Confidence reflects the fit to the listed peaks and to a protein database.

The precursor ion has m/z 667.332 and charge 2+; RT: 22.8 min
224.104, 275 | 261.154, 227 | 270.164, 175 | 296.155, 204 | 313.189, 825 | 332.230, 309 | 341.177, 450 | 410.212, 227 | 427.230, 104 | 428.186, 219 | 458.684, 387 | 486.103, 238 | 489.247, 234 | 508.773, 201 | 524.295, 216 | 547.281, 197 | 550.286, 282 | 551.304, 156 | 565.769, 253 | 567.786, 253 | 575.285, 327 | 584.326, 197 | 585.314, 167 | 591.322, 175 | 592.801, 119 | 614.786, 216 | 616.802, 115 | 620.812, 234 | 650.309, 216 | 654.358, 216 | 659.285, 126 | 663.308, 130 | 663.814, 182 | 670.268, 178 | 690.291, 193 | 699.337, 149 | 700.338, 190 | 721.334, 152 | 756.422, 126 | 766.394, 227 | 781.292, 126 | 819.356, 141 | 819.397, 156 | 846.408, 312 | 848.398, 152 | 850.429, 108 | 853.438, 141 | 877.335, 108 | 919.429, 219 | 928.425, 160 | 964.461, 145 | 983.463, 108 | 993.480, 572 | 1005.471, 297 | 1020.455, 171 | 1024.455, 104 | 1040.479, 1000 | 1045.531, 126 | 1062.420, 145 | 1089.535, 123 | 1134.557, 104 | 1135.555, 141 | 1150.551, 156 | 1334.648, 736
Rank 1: SPGVFFDHDKGK
Estimated probability: 0.99
Close rivals: none in contention
Modifications: none
Theoretical neutral mass: 1332.6463 Da
Share of listed intensity explained: 25%
Bonds covered: 7 of 11
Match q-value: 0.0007
Organism: Caulobacter vibrioides
Precursor neutral mass: 1332.649 Da
Order not shown by the fragments: S1-P2, G3-V4, H8-D9, G11-K12
Explained peaks: 313.189: a4; 993.480: y8; 341.177: b4; 575.285: y10++; 846.408: y7; 332.230: y3; 224.104: b3-H2O; 565.769: b10++; 584.326: y5; 699.337: y6

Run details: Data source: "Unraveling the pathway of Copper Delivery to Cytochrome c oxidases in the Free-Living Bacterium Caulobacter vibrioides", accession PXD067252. The sample was prepared from Caulobacter vibrioides NA1000. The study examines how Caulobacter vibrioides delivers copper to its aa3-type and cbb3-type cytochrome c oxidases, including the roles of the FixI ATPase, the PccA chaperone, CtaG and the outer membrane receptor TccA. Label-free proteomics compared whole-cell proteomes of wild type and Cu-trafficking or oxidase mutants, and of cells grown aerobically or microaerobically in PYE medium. The sample: strain: NA1000; material: whole cells. Enzymatic digestion was performed using trypsin. Mass spectrometer used: timsTOF Pro.